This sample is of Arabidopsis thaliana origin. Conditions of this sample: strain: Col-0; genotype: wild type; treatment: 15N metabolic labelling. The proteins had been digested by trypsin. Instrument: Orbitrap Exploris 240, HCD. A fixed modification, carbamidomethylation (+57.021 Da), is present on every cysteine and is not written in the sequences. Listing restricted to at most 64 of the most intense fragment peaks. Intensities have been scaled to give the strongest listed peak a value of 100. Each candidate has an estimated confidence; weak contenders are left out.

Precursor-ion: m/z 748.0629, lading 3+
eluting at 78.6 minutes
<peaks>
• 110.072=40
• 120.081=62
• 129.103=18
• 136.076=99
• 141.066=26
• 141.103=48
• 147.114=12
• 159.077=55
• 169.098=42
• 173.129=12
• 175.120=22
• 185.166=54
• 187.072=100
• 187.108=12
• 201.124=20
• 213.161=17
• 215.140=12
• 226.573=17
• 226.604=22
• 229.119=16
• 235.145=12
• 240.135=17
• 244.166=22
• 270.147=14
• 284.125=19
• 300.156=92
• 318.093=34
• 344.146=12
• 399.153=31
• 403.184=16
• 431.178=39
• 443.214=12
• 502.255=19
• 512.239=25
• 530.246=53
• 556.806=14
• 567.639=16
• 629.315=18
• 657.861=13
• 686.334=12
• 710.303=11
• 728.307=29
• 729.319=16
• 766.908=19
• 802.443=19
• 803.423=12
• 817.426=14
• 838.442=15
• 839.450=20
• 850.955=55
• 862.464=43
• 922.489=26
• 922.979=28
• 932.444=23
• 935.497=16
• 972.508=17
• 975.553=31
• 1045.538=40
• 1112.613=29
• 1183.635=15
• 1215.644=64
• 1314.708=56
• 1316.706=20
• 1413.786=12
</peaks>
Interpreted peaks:
m/z 187.072: b2
m/z 300.156: b3
m/z 1215.644: y11
m/z 1314.708: y12
m/z 159.077: a2
m/z 1045.538: y9
m/z 431.178: int. SDDL
m/z 318.093: int. SDD
m/z 922.489: y17++
m/z 244.166: y2
m/z 129.103: y1-H2O
m/z 817.426: y7
m/z 657.861: y12++
m/z 344.146: int. DDL
m/z 147.114: y1
m/z 443.214: int. DDLV
m/z 1413.786: y13
m/z 235.145: y4-NH3++
Candidate sequences:
- GELVSDDLVVGIIDEAMNKPK	secure
Molecular formula: C97H164N24O34S
Mass error: +4.7 ppm
Share of listed intensity explained: 35%